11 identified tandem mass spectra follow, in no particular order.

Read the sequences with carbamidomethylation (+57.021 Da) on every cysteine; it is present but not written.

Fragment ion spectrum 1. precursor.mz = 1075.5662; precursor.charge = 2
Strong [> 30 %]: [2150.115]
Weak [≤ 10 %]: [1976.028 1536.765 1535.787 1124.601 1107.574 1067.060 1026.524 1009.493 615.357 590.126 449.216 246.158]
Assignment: RYETLSYLPPLSDQQIAR
Assignment confidence: 90%
Competing matches: -
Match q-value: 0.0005
From protein: Ribulose bisphosphate carboxylase small subunit (cbbS, Q44178)
Location: 9-26
Order not fixed by the main ion series: R1-E3, T4-L8, P9-D13, Q14-I16
Fragment annotation: y2 at 246.16 | b3 at 449.22 | y5 at 615.36 | b8-NH3 at 1009.49 | b8 at 1026.52 | precursor-NH3^2 at 1067.06 | y10-NH3 at 1107.57 | y10 at 1124.60 | b13 at 1535.79 | b17 at 1976.03

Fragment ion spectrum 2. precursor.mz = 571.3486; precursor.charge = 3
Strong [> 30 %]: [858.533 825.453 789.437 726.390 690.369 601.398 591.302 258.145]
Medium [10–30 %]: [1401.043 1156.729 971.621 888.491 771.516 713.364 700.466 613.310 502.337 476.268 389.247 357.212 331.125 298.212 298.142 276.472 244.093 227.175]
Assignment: IALLSDQISAVVLNKK
Assignment confidence: 99%
Competing matches: -
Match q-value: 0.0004
From protein: UPF0367 protein SYNPCC7002_A0153 (SYNPCC7002_A0153, B1XM20)
Location: 56-71
Order not fixed by the main ion series: I1-L3, L4-Q7, N14-K16
Fragment annotation: int. SAV at 258.15 | b3 at 298.21 | int. SDQ at 331.13 | int. SAVV at 357.21 | y3 at 389.25 | y4 at 502.34 | y5 at 601.40 | y6 at 700.47 | y7 at 771.52 | y8 at 858.53 | y9 at 971.62

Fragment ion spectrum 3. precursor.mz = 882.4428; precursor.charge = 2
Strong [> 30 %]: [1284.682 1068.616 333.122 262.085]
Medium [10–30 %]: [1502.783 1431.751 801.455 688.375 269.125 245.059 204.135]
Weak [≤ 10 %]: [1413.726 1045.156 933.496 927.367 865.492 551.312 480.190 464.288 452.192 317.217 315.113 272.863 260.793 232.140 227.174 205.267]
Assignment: NM(ox)AFSEPAVLHSFLGK
Assignment confidence: 99%
Competing matches: -
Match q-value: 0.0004
From protein: Uroporphyrinogen decarboxylase (hemE, B1XIF6)
Location: 170-185
Order not fixed by the main ion series: N1-M2, S5-E6, P7-V9, G15-K16
Fragment annotation: y2 at 204.14 | b2-NH3 at 245.06 | b2 at 262.09 | b3-CH4SO at 269.13 | b3-H2O at 315.11 | y3 at 317.22 | b3 at 333.12 | a4 at 452.19 | y4 at 464.29 | b4 at 480.19 | y5 at 551.31 | y6 at 688.38 | y7 at 801.46 | y10 at 1068.62 | y12 at 1284.68 | y13-H2O at 1413.73 | y13 at 1431.75 | y14 at 1502.78

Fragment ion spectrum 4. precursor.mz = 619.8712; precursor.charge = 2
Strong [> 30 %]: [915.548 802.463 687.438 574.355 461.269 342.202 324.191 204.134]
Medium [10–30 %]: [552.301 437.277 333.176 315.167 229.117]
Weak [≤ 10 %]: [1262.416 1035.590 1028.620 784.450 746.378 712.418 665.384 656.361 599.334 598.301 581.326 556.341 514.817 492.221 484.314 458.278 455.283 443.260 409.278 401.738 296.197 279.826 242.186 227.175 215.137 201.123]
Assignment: (pyro)-QVLLDLLKEGK
Assignment confidence: 99%
Competing matches: -
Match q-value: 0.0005
From protein: Glucose-1-phosphate adenylyltransferase (glgC, B1XLF1)
Location: 218-228
Order not fixed by the main ion series: Q1-V2, G10-K11
Fragment annotation: int. LD-CO at 201.12 | y2 at 204.13 | int. LL at 227.18 | int. LD at 229.12 | int. LK at 242.19 | a3 at 296.20 | y3-H2O at 315.17 | b3 at 324.19 | y3 at 333.18 | int. LLD at 342.20 | y7^2 at 401.74 | a4 at 409.28 | b4 at 437.28 | y4-H2O at 443.26 | int. LLDL at 455.28 | y8^2 at 458.28 | y4 at 461.27 | int. LLKE at 484.31 | y9^2 at 514.82 | b5 at 552.30 | y5-H2O at 556.34 | y5 at 574.36 | b6 at 665.38 | y6 at 687.44 | y7-H2O at 784.45 | y7 at 802.46 | y8 at 915.55

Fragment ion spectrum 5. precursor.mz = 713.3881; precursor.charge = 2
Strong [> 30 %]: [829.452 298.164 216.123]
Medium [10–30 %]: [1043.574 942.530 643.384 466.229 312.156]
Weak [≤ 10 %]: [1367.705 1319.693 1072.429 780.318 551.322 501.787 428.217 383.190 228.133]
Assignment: (pyro)-QSIATIGENIQIR
Assignment confidence: 90%
Competing matches: -
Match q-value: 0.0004
From protein: Elongation factor Ts (tsf, B1XQQ0)
Location: 178-190
Order not fixed by the main ion series: Q1-I3, G7-E8, N9-R13
Fragment annotation: int. NI at 228.13 | b3 at 312.16 | b4 at 383.19 | b5-H2O at 466.23 | y5 at 643.38 | y7 at 829.45 | y8 at 942.53 | y9 at 1043.57

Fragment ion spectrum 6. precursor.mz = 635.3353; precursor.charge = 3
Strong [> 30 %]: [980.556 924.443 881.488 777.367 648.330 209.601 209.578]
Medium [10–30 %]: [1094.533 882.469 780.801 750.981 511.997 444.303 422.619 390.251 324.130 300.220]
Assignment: LIGHEFIAVFEEESKR
Assignment confidence: 90%
Competing matches: -
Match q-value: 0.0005
From protein: GMP synthase [glutamine-hydrolyzing] (guaA, B1XLR5)
Location: 319-334
Order not fixed by the main ion series: L1-A8, S14-R16
Fragment annotation: int. GHE at 324.13 | y3 at 390.25 | y5 at 648.33 | y6 at 777.37 | b8 at 881.49 | y7 at 924.44 | b9 at 980.56

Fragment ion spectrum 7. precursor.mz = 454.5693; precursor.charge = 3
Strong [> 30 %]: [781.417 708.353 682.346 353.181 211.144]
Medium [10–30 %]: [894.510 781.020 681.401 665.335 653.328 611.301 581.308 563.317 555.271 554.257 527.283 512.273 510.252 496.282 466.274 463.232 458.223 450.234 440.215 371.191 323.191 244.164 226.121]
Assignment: VDKDPVPTSFEK
Assignment confidence: 90%
Competing matches: -
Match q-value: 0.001
From protein: Photosystem I P700 chlorophyll a apoprotein A1 (psaA, P17154)
Location: 5-16
Order not fixed by the main ion series: V1-D4, S9-K12
Fragment annotation: b4-H2O at 440.22 | b4 at 458.22 | y4 at 510.25 | a5 at 527.28 | b5 at 555.27 | y5 at 611.30 | y6 at 708.35

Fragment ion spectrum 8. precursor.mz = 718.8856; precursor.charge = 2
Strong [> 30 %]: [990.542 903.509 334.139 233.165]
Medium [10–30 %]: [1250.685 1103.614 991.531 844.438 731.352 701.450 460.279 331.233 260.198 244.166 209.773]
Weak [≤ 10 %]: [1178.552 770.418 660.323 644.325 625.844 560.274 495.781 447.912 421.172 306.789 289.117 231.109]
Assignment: GEFISSDKLEALK
Assignment confidence: 99%
Competing matches: -
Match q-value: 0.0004
From protein: C-phycocyanin subunit beta (cpcB, P03944)
Location: 16-28
Order not fixed by the main ion series: G1-E2, S6-D7, K8-L9, L12-K13
Fragment annotation: y2 at 260.20 | y3 at 331.23 | b3 at 334.14 | y4 at 460.28 | y9^2 at 495.78 | y11^2 at 625.84 | y6 at 701.45 | y8 at 903.51 | y9 at 990.54 | y10 at 1103.61 | y11 at 1250.69

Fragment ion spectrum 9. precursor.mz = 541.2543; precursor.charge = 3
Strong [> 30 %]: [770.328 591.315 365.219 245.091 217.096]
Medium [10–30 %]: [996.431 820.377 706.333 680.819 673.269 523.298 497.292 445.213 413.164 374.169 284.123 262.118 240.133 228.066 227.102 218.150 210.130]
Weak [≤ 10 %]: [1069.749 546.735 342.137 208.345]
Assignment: FNPGEEKNDPEFAK
Assignment confidence: 90%
Competing matches: -
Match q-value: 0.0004
From protein: Phosphoglycerate kinase (pgk, B1XNQ1)
Location: 123-136
Order not fixed by the main ion series: F1-N2, P3-K7, P10-E11, A13-K14
Fragment annotation: y2 at 218.15 | int. PE at 227.10 | b2-NH3 at 245.09 | b2 at 262.12 | int. PGE at 284.12 | y3 at 365.22 | int. PEF at 374.17 | int. PGEE at 413.16 | y5 at 591.32 | y12^2 at 680.82 | y6 at 706.33 | y7 at 820.38

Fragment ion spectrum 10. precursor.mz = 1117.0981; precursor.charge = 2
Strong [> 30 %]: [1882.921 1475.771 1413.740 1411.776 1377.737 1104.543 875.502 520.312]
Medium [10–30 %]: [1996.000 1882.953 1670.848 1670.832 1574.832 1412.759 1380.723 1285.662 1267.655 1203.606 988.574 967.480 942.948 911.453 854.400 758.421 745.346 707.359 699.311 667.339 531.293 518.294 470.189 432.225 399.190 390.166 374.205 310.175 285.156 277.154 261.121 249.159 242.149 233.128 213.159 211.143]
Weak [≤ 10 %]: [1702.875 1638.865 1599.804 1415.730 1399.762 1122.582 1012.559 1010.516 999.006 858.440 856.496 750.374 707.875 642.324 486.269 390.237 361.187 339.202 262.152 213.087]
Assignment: GINFVQVPTTLLAM(ox)VDASVGGK
Assignment confidence: 90%
Competing matches: -
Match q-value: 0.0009
From protein: 3-dehydroquinate synthase (aroB, B1XKA0)
Location: 123-144
Order not fixed by the main ion series: G1-N3, P8-D16, A17-K22
Fragment annotation: b3 at 285.16 | b4 at 432.23 | y6 at 518.29 | b5 at 531.29 | b6-NH3 at 642.32 | b7 at 758.42 | y15-CH4SO at 1411.78 | y15 at 1475.77 | y16 at 1574.83

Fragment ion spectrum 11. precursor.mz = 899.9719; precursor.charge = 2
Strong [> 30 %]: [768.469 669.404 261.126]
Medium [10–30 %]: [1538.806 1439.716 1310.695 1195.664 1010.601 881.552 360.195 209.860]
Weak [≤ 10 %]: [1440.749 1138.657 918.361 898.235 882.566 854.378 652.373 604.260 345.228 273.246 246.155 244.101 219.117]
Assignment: LM(ox)VEDGQEIVPGAVVAR
Assignment confidence: 99%
Competing matches: -
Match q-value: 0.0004
From protein: DNA-directed RNA polymerase subunit beta' (rpoC2, B1XHW1)
Location: 853-869
Order not fixed by the main ion series: L1-M2, P11-V14, A16-R17
Fragment annotation: y2 at 246.16 | b2 at 261.13 | y3 at 345.23 | b3 at 360.20 | b5 at 604.26 | y7-NH3 at 652.37 | y7 at 669.40 | y8 at 768.47 | y9 at 881.55 | y10 at 1010.60 | y11 at 1138.66 | y12 at 1195.66 | y13 at 1310.70 | y15 at 1538.81

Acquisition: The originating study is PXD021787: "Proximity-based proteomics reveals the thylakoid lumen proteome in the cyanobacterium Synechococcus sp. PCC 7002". The study covers Synechococcus sp. and Picosynechococcus sp. PCC 7002. Proteins were cut into peptides with trypsin. Mass spectrometer: Q Exactive HF-X. Fragment peaks have been charge-reduced to 1+ wherever their charge could be determined.